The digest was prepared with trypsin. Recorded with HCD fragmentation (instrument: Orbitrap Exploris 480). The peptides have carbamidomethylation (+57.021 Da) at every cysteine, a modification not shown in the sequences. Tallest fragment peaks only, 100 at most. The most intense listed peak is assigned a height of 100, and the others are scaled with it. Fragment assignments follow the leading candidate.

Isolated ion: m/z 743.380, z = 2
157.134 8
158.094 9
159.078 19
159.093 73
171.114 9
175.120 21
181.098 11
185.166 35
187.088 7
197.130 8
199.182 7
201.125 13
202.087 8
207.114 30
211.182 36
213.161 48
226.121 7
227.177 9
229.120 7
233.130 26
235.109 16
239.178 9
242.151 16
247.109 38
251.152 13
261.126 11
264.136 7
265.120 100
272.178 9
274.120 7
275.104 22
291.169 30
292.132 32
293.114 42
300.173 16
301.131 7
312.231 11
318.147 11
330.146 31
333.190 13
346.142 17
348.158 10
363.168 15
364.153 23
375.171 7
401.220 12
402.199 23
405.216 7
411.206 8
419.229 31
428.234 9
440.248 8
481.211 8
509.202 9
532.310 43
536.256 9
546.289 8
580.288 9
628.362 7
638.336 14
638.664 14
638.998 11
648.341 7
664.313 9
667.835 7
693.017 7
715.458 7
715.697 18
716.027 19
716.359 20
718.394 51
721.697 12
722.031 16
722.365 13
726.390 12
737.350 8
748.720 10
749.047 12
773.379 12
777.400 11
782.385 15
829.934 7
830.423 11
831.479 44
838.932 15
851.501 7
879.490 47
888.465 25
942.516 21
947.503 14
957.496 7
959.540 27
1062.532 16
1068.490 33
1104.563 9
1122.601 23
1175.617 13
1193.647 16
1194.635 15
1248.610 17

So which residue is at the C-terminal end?
K, lysine.

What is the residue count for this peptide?
It contains 12 residues.

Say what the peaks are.
mz,ion
291.169,y3 +GSK
419.229,y4 +Q
532.310,y5 +L
718.394,y6 +W
831.479,y7 +L
959.540,y8 +Q
1122.601,y9 +Y
1193.647,y10 +A
293.114,b2 +EY
364.153,b3 +A
401.220,y4-H2O
402.199,y4-NH3
942.516,y8-NH3
275.104,b2-H2O
346.142,b3-H2O
509.202,b4-H2O
265.120,a2
363.168,AYQ internal
405.216,YQL internal
428.234,QLW internal
159.093,immonium W

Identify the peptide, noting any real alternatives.
EYAYQLWLQGSK (high, 99%)

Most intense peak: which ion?
Assignment for m/z 265.120: a2, i.e. the first 2 residues (EY), charge 1+, minus CO.

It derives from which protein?
Low molecular mass lipoprotein 3 (LP3, Q00802), residues 76 to 87; the same sequence is also encoded elsewhere (other genes: 8).

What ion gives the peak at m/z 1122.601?
m/z 1122.601 is identified as y9, representing the last 9 residues (YQLWLQGSK), charge 1+.

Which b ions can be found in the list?
b2 and b3.